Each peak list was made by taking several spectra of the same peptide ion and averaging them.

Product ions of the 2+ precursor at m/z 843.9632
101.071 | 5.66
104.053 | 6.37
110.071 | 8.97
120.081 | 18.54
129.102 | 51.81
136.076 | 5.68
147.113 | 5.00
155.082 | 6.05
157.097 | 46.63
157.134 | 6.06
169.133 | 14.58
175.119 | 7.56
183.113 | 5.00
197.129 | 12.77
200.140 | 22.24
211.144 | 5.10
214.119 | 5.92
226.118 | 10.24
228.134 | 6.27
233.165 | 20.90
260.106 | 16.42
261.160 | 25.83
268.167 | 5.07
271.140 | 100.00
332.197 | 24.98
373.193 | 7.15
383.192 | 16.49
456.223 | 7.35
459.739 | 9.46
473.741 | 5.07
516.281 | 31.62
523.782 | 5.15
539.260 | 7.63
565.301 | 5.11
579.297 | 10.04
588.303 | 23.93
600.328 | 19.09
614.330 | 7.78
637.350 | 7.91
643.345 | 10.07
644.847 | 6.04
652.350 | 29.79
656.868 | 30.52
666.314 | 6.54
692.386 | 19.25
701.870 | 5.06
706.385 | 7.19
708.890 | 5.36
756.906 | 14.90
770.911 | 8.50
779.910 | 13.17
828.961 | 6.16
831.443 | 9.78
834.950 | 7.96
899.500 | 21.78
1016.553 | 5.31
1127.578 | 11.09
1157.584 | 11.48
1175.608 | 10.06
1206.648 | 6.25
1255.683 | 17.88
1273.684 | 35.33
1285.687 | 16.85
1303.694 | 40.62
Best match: GVNLPGVSIALPALAEK with a potassium ion in place of a proton (+37.956 Da) (unlocalised) (highly likely)
Fragment assignments: 129.10: a2; 157.10: b2; 268.17: internal LPG; 271.14: b3; 473.74: y9-NH3(2+); 637.35: b7; 643.35: y13-H2O(2+); 652.35: y13(2+); 666.31: y6; 706.39: b8-H2O; 708.89: y14(2+); 756.91: y15-H2O(2+); 834.95: precursor-H2O(2+); 1206.65: y12; 1285.69: y13-H2O; 1303.69: y13

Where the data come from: Sample from Escherichia coli. Precursors were fragmented using HCD.